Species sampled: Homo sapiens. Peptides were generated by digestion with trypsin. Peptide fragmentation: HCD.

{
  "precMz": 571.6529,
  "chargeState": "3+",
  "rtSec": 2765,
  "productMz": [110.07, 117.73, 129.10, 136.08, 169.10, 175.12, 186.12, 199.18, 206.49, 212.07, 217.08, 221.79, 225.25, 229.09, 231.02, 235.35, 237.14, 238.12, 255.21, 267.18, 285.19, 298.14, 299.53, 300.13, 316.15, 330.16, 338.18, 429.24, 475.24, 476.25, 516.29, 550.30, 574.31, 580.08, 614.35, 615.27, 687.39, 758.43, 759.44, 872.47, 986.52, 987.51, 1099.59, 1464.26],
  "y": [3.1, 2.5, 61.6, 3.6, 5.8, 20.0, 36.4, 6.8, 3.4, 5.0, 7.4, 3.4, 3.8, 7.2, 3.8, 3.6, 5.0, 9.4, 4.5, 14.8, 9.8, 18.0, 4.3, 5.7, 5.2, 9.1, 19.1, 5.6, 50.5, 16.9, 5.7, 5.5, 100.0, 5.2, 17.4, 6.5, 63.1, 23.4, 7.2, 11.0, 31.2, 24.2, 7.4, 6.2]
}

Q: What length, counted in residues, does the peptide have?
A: Length: 15 residues.

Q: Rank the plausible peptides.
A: GKVSEIINNAIVHYR 99%

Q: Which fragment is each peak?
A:
110.07: imm. H
136.08: imm. Y
169.10: b(2)-NH3
175.12: y(1)
186.12: b(2)
217.08: int(SE)
229.09: int(NN)
237.14: int(VH)
238.12: y(3)^2+
267.18: b(3)-H2O
285.19: b(3)
298.14: int(VSE-H2O)
300.13: int(NNA)
316.15: int(VSE)
330.16: int(SEI)
338.18: y(2)
475.24: y(3)
550.30: y(9)^2+
574.31: y(4)
614.35: b(6)
687.39: y(5)
758.43: y(6)
872.47: y(7)
986.52: y(8)
1099.59: y(9)

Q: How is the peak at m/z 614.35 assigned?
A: mz=614.35; ion=b(6); description=the first 6 residues (GKVSEI), charge 1+

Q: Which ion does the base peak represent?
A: m/z 574.31 is labelled y(4), which refers to the last 4 residues (VHYR), charge 1+.

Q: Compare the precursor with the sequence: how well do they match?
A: The error is 0.0 ppm relative to the theoretical m/z of 571.6529.

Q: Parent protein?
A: Tetraspanin-33 (TSPAN33, Q86UF1), residues 124 to 138.